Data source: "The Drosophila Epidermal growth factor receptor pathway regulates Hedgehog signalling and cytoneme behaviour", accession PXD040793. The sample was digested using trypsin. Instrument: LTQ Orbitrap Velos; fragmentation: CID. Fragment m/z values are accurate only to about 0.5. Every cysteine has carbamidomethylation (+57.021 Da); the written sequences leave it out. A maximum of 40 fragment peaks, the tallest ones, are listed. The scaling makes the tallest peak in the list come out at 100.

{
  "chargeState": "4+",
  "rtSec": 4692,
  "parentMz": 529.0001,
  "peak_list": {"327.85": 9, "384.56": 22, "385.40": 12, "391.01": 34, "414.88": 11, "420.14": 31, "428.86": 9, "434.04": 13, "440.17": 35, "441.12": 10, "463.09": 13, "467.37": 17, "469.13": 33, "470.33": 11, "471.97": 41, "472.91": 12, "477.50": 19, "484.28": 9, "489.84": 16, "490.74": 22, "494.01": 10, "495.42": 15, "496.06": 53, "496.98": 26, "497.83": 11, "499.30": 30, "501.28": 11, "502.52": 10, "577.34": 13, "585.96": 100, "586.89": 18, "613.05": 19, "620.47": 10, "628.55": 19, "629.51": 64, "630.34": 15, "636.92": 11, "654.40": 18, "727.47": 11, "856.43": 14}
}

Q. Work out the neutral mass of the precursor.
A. Using (m/z − 1.00728) × 4, the mass is 2111.971 Da.

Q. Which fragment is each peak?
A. {"327.85": "y5++", "391.01": "y10+++", "420.14": "y11+++", "428.86": "b7++", "477.50": "y8++", "585.96": "y10++", "629.51": "y11++", "654.40": "y5+", "727.47": "b6+", "856.43": "b7+"}

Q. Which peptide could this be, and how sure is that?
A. LVHFDDESCGSVLHQVDR [99%]

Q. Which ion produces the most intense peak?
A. The signal at m/z 585.96 is annotated y10++: the last 10 residues (CGSVLHQVDR), charge 2+.

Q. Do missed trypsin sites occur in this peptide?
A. None present.